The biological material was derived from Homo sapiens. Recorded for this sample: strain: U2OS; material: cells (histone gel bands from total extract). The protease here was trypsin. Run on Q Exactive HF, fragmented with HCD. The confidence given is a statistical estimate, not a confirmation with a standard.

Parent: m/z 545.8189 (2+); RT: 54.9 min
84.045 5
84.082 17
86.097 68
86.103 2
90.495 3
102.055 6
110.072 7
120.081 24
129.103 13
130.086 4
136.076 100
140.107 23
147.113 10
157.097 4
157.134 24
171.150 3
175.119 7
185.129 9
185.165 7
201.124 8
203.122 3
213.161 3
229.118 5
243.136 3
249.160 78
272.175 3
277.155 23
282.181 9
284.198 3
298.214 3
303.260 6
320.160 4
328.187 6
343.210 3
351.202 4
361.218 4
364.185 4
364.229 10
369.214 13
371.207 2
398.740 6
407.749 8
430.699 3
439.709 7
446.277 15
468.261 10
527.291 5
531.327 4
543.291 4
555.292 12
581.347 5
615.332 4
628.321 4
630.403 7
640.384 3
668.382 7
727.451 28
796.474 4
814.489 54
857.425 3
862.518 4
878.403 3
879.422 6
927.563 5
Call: YLSPK(+56.03)WIK
ID confidence: probable
Mods: propionylation on K5
Elemental formula: C55H83N11O12
Cleavages seen: 6 of 7
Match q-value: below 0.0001
Species: Homo sapiens
Assigned peaks: y1 +K (147.113); y3 +WI (446.277); y4 +K(+56.03) (630.403); y5 +P (727.451); y5(2+) (364.229); y6 +S (814.489); y6(2+) (407.749); y7 +L (927.563); b2 +YL (277.155); b3 +S (364.185); y1-H2O (129.103); y1-NH3 (130.086); y6-H2O (796.474); y6-H2O(2+) (398.740); a2 (249.160); internal-LS (201.124); internal-PK(+56.03) (282.181); internal-SPK(+56.03)-H2O (351.202); internal-SPK(+56.03) (369.214); internal-K(+56.03)W (371.207); internal-PK(+56.03)W (468.261); internal-SPK(+56.03)W (555.292); internal-PK(+56.03)WI (581.347); Imm-K-NH3 (84.082); Imm-L/I (86.097); Imm-Y (136.076)